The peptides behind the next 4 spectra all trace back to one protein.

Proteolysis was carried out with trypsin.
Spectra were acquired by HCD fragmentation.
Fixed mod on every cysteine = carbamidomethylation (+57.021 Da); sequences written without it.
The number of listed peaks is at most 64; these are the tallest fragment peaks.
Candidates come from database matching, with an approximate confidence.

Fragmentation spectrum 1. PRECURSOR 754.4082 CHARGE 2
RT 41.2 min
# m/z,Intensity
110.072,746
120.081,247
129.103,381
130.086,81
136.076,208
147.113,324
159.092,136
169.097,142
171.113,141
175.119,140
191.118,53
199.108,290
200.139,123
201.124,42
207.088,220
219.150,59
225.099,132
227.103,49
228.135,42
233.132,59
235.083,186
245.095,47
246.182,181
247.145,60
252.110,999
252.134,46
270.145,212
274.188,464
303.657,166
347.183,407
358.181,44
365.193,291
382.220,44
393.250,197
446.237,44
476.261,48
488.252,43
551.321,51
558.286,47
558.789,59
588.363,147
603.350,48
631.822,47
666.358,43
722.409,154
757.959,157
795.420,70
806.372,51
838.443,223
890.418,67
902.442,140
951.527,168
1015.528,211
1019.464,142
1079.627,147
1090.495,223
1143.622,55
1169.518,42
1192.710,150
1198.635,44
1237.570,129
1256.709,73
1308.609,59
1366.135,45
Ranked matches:
- HNLKLGFM(+15.99)SAFVK [0.99]
Peak assignments:
b2	252.110
imm H	110.072
b3-H2O	347.183
y1-H2O	129.103
y1	147.113
b3	365.193
imm F	120.081
y8-CH4SO	838.443
y9	1015.528
y3	393.250
b2-NH3	235.083
y2	246.182
y9-CH4SO	951.527
precursor-CH4SO^2	722.409
y11-CH4SO	1192.710
b5-H2O	588.363
y10-CH4SO	1079.627
internal-LG	171.113
y8	902.442
internal-NL-CO	200.139
y1-NH3	130.086
y11	1256.709
internal-FV	247.145
b10^2 iso1	558.789
internal-FV-CO	219.150
y10	1143.622
y5	551.321
b4-NH3	476.261
b10^2	558.286
b11^2	631.822
b11-CH4SO	1198.635
internal-NL	228.135

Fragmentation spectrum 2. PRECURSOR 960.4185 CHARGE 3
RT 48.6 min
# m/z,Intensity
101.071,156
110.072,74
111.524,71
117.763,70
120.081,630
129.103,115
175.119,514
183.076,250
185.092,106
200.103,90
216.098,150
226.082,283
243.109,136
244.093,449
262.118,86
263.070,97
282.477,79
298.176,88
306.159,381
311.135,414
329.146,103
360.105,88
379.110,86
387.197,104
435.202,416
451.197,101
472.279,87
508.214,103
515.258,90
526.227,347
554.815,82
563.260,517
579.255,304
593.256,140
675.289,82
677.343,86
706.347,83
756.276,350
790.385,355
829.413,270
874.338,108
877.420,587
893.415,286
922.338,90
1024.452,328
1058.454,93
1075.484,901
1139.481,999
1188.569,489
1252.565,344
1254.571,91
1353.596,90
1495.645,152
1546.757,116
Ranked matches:
- EAQNTCAM(+15.99)LTTFNEIDM(+15.99)SNIQEMR [0.99]
Peak assignments:
y9	1139.481
y9-CH4SO	1075.484
imm F	120.081
y7	877.420
y4	563.260
y1	175.119
y10-CH4SO	1188.569
internal-NE	244.093
y3	435.202
b3-H2O	311.135
y2	306.159
y6	790.385
b5-H2O	526.227
y10	1252.565
y8	1024.452
internal-NE-H2O	226.082
b2-H2O	183.076
imm Q	101.071
y12	1495.645
internal-NT	216.098
internal-QN	243.109
b3	329.146
internal-DM(+15.99)	263.070
b8	922.338
internal-AQ	200.103
internal-FN	262.118
internal-CAM(+15.99)	379.110

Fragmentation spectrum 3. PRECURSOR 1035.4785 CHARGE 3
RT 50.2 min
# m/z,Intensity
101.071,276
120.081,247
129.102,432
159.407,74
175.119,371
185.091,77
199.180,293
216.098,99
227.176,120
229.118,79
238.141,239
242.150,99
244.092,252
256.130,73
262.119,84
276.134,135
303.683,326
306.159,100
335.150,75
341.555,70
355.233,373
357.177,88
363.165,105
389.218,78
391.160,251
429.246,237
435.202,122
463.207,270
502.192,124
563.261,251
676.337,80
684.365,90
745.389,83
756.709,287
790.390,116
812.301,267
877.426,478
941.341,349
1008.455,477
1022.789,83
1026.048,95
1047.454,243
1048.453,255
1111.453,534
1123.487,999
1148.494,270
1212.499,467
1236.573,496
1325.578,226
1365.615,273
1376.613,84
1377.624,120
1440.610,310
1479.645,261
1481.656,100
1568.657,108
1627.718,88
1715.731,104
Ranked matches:
- LKEAQNTCAM(+15.99)LTTFNEIDMSNIQEMR [0.98]
Peak assignments:
y9	1123.487
y10	1236.573
y7	877.426
y8	1008.455
y1	175.119
imm Q	101.071
y11	1365.615
y12	1479.645
internal-FNE	391.160
y4	563.261
imm F	120.081
y3	435.202
y6	790.390
internal-TFN	363.165
y2	306.159
b6	684.365
internal-NEI	357.177
y5	676.337

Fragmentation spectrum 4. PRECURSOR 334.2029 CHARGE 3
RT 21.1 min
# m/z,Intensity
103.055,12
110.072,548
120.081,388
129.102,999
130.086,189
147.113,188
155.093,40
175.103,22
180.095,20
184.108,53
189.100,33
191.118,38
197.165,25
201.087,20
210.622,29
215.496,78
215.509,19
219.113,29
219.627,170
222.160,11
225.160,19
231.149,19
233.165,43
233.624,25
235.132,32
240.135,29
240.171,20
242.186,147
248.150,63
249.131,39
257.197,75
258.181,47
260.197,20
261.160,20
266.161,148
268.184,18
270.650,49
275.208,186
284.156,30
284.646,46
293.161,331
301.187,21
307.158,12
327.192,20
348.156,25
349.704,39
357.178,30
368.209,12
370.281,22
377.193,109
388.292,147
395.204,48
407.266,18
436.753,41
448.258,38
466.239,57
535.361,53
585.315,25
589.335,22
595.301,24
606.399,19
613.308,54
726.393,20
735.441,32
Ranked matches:
- HKEAFLKK [0.99]
Peak assignments:
y1-H2O	129.102
imm H	110.072
imm F	120.081
y1-NH3	130.086
y1	147.113
y2	275.208
b2	266.161
y3	388.292
internal-LK	242.186
b3-H2O	377.193
y2-H2O	257.197
b2-H2O	248.150
b4	466.239
b5	613.308
y4	535.361
b3	395.204
y2-NH3	258.181
internal-FL-CO	233.165
b2-NH3	249.131
internal-AF-CO	191.118
b3-H2O^2	189.100
y6	735.441
internal-AF	219.113
internal-EAF	348.156
a5	585.315
b4^2	233.624
b5-H2O	595.301
y3-H2O	370.281
b6	726.393
internal-EA	201.087
internal-FL	261.160
y5	606.399
y4^2	268.184
b5^2	307.158

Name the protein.
Dihydrolipoyllysine-residue succinyltransferase component of 2-oxoglutarate dehydrogenase complex, mitochondrial (DLST, P36957, Homo sapiens).

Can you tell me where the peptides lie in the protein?
LKEAQNTCAMLTTFNEIDMSNIQEMR (238-263), EAQNTCAMLTTFNEIDMSNIQEMR (240-263), HKEAFLKK (266-273), HNLKLGFMSAFVK (274-286).

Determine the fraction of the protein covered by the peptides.
Covered: 47 of 453 residues = 10%.